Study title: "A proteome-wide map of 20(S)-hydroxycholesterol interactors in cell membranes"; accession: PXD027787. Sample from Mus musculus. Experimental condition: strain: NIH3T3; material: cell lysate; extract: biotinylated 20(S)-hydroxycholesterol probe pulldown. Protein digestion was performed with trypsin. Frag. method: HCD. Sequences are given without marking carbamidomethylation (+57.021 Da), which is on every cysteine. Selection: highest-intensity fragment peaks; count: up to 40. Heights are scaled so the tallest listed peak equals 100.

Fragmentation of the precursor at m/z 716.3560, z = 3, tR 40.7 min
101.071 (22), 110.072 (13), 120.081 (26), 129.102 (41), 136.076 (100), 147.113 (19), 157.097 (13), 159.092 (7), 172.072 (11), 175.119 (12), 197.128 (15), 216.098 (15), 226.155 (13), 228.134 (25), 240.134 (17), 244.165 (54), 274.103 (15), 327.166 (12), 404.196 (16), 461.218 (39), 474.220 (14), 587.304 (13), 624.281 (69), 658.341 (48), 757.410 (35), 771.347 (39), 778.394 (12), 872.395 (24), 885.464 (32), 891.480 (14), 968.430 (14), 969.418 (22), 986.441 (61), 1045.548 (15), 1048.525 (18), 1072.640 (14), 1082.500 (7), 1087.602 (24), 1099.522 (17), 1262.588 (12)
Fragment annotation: y1 (147.11) | y2 (244.17) | y3 (404.20) | y4 (461.22) | y5 (624.28) | y6 (771.35) | y7 (872.40) | y8 (986.44) | y9 (1099.52) | y10 (1262.59) | b4 (474.22) | b5 (587.30) | b6 (658.34) | b7 (757.41) | b8 (885.46) | b9 (1048.53) | y1-18 (129.10) | y2-18 (226.16) | y8-18 (968.43) | y8-17 (969.42) | y9-17 (1082.50) | b3-18 (327.17) | internal-NT (216.10) | internal-VQ (228.13) | imm(Q) (101.07) | imm(F) (120.08) | imm(Y) (136.08)
Interpretation: TDKELAVQYLNTFYGCPK (confident, 99%)
PTMs: only the fixed ones
Theoretical neutral mass: 2146.0405 Da
Error: +2.6 ppm
Matched intensity: 82%
Bond coverage: 14 of 17
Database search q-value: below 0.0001
Organism: Mus musculus
Observed mass: 2146.046 Da
Residues the ladder does not order: T1-E4